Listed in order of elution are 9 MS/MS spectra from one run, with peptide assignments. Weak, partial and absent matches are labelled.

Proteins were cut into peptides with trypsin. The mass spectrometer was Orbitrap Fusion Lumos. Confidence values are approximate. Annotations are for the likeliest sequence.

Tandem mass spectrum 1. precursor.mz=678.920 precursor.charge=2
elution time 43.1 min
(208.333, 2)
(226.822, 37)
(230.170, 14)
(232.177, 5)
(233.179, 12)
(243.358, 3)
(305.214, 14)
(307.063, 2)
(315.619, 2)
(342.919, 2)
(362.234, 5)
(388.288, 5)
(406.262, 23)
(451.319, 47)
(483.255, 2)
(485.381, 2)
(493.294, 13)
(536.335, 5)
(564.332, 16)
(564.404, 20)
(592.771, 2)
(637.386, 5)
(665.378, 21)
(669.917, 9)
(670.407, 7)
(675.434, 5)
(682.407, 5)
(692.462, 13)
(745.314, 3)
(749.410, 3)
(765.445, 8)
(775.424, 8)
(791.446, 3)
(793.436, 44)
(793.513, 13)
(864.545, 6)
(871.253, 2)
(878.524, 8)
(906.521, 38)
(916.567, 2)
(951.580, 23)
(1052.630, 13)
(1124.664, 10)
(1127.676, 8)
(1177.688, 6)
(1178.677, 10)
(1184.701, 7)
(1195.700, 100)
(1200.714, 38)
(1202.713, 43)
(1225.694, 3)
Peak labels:
- 305.214: cleaved tag
- 406.262: b1+
- 451.319: y1+
- 564.404: y2+
- 637.386: a4+
- 665.378: b4+
- 669.917: precursor-H2O++
- 670.407: precursor-NH3++
- 675.434: y4-NH3+
- 692.462: y4+
- 765.445: a6+
- 775.424: b6-H2O+
- 793.436: b6+
- 878.524: a7+
- 906.521: b7+
- 951.580: y7+
Rank 1: (+304.21)-TTASGAIK(+304.21)
Est. probability: 40%

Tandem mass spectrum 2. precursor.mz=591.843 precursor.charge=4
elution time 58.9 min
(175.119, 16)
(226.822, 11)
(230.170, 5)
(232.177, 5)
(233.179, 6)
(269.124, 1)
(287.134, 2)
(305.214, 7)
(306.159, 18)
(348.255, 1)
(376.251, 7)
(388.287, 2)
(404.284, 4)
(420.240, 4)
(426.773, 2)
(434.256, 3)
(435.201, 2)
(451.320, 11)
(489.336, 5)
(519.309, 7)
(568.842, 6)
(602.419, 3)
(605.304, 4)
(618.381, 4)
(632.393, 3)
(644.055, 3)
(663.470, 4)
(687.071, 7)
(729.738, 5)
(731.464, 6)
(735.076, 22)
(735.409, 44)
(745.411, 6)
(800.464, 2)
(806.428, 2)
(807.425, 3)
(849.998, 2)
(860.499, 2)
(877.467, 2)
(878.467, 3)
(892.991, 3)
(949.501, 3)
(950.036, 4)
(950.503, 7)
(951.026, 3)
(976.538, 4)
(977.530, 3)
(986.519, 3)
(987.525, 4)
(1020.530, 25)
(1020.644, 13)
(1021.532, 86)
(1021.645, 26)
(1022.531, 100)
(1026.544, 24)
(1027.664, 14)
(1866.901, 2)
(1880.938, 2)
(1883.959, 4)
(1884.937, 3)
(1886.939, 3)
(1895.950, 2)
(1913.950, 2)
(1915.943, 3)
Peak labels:
- 175.119: y1+
- 305.214: cleaved tag
- 306.159: y2+
- 420.240: b1+
- 426.773: b2++
- 435.201: y3+
- 568.842: y7++
- 605.304: y5+
- 644.055: b9+++
- 687.071: b10+++
Rank 1: (+304.21)-DK(+304.21)FNDK(+304.21)VVAEMR
Est. probability: 85%

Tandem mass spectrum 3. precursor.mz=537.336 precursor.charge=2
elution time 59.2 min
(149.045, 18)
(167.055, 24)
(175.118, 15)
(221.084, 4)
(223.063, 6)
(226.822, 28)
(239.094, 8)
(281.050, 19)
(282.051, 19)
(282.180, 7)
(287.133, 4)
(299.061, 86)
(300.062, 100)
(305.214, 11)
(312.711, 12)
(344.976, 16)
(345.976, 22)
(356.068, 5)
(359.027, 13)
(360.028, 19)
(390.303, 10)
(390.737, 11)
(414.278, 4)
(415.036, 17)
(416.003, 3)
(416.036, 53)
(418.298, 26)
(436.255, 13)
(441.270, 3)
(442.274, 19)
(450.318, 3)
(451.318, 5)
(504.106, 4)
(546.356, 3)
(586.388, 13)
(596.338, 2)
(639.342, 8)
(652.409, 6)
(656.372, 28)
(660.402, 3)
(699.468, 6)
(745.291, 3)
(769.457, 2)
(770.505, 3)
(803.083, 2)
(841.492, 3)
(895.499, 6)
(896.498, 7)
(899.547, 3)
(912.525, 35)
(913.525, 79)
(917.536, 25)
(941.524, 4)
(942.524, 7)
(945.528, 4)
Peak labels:
- 175.118: y1+
- 287.133: y2-NH3+
- 305.214: cleaved tag
- 390.303: a1+
- 418.298: b1+
- 586.388: b3+
- 639.342: y6-NH3+
- 656.372: y6+
- 699.468: b4+
- 770.505: b5+
- 899.547: b6+
Rank 1: (+304.21)-LPALAER
Est. probability: 60%
Other contenders: (+304.21)-IPALAER 15%
Leucine and isoleucine cannot be told apart here.

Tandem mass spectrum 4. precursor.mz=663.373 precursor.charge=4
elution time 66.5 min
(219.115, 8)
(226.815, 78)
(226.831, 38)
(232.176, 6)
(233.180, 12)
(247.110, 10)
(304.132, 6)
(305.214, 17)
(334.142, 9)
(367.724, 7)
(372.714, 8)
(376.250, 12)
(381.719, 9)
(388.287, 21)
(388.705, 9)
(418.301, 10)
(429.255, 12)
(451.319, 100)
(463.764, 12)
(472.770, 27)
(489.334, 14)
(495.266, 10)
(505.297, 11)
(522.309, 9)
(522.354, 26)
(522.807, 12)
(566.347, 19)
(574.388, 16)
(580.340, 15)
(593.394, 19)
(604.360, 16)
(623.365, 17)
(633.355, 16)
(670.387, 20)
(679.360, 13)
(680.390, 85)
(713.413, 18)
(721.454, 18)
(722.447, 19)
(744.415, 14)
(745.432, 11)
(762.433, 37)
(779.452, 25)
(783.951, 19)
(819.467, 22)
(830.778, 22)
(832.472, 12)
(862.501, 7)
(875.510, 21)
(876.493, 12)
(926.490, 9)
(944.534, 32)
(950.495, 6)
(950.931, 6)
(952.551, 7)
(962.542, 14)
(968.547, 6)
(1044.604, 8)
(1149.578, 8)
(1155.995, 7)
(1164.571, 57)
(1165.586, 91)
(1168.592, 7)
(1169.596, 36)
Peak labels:
- 305.214: cleaved tag
- 451.319: y1+
- 566.347: y2+
- 670.387: b7++
- 679.360: b4+
- 713.413: y3+
- 744.415: y14+++
- 783.951: b9++
- 819.467: b10++
Rank 1: (+304.21)-DSTAIDK(+304.21)INAHYFDK(+304.21)
Est. probability: 90%
Probable second peptide in the scan: (+304.21)-AIDGTLSVM(+15.99)VGGDK(+304.21), 3+, precursor 663.04. Ions: b2+ 489.334, b3+ 604.360, y3+ 623.365, y4+ 680.390, b5+ 762.433, y5+ 779.452, b6+ 875.510, y6+ 926.490, b7+ 962.542

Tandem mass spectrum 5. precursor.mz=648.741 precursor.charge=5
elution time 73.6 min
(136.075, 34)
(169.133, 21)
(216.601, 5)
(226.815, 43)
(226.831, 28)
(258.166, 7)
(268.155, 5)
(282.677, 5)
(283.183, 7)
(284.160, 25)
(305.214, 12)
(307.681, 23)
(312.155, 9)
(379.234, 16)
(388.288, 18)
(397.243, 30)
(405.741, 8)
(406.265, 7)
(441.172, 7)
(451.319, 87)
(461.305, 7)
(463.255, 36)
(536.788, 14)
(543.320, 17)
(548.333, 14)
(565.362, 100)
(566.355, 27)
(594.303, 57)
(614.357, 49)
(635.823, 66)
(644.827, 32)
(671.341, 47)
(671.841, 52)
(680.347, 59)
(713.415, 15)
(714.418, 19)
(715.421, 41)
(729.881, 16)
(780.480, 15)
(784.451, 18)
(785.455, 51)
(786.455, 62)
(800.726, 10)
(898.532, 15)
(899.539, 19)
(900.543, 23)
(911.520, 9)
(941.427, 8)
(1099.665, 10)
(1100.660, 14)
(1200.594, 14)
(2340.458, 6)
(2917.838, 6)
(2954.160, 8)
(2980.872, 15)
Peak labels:
- 136.075: imm Y
- 283.183: y2++
- 305.214: cleaved tag
- 307.681: b3++
- 312.155: int. PVD
- 405.741: b5++
- 406.265: b1+
- 441.172: int. TSHD
- 451.319: y1+
- 463.255: b6++
- 536.788: b7++
- 543.320: b2+
- 548.333: y2-NH3+
- 565.362: y2+
- 594.303: b8++
- 614.357: b3+
- 635.823: b9-H2O++
- 644.827: b9++
- 671.341: b10-H2O++
- 671.841: b10-H2O++ M+1
- 680.347: b10++
- 729.881: b11++
- 898.532: y5+
Rank 1: (+304.21)-THAPVDFDTAVASTITSHDAGYINK(+304.21)
Est. probability: 99%

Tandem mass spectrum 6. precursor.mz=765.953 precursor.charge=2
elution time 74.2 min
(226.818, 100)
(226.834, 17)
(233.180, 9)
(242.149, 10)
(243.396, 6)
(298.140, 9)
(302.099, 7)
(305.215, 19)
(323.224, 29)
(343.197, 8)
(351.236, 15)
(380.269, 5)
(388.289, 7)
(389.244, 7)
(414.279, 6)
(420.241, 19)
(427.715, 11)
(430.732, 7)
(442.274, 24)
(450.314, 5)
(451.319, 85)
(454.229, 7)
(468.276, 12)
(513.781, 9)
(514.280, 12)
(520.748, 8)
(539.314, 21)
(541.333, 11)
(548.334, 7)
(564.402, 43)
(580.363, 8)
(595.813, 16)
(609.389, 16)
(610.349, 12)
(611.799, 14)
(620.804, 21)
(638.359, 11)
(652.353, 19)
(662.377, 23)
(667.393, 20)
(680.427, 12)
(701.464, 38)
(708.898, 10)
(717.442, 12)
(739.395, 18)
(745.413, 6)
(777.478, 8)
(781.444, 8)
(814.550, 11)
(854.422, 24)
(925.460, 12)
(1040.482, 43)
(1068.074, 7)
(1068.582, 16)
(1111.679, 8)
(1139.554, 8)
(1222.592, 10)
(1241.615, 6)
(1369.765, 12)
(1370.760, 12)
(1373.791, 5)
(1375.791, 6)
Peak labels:
- 305.215: cleaved tag
- 420.241: b1+
- 451.319: y1+
- 548.334: a3+
- 564.402: y2+
- 739.395: b4+
- 854.422: b5+
- 1111.679: y7+
Rank 1: (+304.21)-DGVYDLLK(+304.21)
Est. probability: 70%

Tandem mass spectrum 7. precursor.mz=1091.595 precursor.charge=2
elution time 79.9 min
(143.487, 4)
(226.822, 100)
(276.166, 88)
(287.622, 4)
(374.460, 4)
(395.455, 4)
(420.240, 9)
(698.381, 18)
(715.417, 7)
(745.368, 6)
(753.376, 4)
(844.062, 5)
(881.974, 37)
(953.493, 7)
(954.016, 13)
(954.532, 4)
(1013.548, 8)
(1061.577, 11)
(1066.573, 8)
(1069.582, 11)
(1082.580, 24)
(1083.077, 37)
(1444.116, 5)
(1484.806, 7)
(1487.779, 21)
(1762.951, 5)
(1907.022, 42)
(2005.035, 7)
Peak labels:
- 276.166: y2+
- 420.240: b1+
- 698.381: y6+
- 715.417: y12++
- 753.376: b4+
- 881.974: y15++
- 953.493: b6+
- 954.016: b14++
- 1066.573: b7+
- 1082.580: precursor-H2O++
- 1083.077: precursor-NH3++
- 1484.806: b10+
- 1762.951: y15+
- 1907.022: b14+
Rank 1: (+304.21)-DFGESLLVYRPPIDTR
Est. probability: 90%

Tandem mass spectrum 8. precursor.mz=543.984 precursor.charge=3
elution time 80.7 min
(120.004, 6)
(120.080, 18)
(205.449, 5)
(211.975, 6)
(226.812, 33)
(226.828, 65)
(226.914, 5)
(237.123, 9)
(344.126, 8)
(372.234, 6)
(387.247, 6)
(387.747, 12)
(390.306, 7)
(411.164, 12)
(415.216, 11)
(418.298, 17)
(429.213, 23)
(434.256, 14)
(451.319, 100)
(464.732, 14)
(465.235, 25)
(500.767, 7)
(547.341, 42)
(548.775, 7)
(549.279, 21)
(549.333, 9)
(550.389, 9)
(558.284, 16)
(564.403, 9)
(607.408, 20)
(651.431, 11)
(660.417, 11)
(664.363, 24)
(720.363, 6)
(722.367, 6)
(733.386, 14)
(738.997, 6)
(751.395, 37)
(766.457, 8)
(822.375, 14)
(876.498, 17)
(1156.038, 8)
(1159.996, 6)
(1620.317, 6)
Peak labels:
- 390.306: a1+
- 418.298: b1+
- 451.319: y1+
- 549.333: b2+
- 564.403: y2+
- 651.431: y3+
- 664.363: b3+
- 733.386: b4-H2O+
- 751.395: b4+
- 766.457: y4+
Rank 1: (+304.21)-LMDSIDSLK(+304.21)
Est. probability: 99%

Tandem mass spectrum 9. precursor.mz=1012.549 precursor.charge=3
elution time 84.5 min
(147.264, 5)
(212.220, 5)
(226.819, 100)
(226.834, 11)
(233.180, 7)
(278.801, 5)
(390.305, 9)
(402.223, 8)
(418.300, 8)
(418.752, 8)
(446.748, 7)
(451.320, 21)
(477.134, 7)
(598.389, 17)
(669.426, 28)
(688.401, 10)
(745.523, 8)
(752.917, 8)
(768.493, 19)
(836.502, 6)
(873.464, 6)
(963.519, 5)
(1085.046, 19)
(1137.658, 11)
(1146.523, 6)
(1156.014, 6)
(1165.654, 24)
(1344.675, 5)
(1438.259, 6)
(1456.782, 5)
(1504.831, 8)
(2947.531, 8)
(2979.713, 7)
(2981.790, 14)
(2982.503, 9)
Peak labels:
- 418.752: b4++
- 451.320: y1+
- 598.389: y2+
- 669.426: y3+
- 688.401: b9++
- 752.917: b10++
- 768.493: y4+
- 836.502: b4+
- 873.464: b13-NH3++
- 1085.046: b16++
- 1137.658: a7+
- 1165.654: b7+
- 1504.831: b10+
Rank 1: (+304.21)-RFLDESLPLENGSYQDVVAFK(+304.21)
Est. probability: 99%